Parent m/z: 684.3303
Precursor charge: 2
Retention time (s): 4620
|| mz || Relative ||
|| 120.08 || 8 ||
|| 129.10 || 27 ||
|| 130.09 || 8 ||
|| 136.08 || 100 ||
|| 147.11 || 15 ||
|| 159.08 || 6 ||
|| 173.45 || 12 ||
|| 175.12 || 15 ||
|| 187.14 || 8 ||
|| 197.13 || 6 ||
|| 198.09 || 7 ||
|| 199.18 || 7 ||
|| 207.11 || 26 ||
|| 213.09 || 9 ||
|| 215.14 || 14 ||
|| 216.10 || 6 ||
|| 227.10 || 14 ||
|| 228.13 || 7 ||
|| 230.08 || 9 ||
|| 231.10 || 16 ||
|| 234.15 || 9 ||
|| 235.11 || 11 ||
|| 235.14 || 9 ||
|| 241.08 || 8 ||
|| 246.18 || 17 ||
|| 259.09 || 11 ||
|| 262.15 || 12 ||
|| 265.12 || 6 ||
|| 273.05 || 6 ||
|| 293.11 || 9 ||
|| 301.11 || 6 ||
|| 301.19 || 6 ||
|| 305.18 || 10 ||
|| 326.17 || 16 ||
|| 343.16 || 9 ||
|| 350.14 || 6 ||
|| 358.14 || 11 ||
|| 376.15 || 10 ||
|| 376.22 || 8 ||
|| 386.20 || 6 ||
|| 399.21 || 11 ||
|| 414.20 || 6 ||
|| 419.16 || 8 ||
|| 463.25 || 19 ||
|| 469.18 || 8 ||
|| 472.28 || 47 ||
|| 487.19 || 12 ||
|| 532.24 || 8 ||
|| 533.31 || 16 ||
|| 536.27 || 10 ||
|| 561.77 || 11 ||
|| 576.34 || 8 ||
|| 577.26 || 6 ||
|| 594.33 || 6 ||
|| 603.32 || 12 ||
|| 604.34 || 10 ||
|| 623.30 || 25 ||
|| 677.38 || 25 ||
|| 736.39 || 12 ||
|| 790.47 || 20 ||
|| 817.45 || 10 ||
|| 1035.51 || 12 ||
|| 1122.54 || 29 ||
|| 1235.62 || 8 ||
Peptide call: EEYETLMPEVK
Estimated confidence: probable
PTMs: none; Elemental formula: C60H94N12O22S; Calculated mass: 1366.6326 Da; Explained intensity: 35%; Bond coverage: 6 of 10; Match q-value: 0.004; Source protein: Release factor glutamine methyltransferase (prmC, D5RBT7); Position in protein: 277-287; Organism: Fusobacterium nucleatum; Order not fixed by the main ion series: Y3-E4, T5-L6, P8-E9
Matched peaks: y1-18 129.10, y1-17 130.09, imm Y 136.08, y1 147.11, a2 231.10, b2-18 241.08, y2 246.18, b2 259.09, internal PEV 326.17, internal MPE 358.14, y4 472.28, y5 603.32, y7 817.45

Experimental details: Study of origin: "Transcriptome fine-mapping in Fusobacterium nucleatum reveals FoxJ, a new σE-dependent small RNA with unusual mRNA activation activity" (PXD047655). The origin of the sample is Fusobacterium nucleatum subsp. nucleatum ATCC 23726. The sample: strain: ATCC 23726; material: cells; genome: NZ_CP028109.1. The enzyme used for digestion was trypsin. Precursors were fragmented using HCD; instrument: Orbitrap Fusion.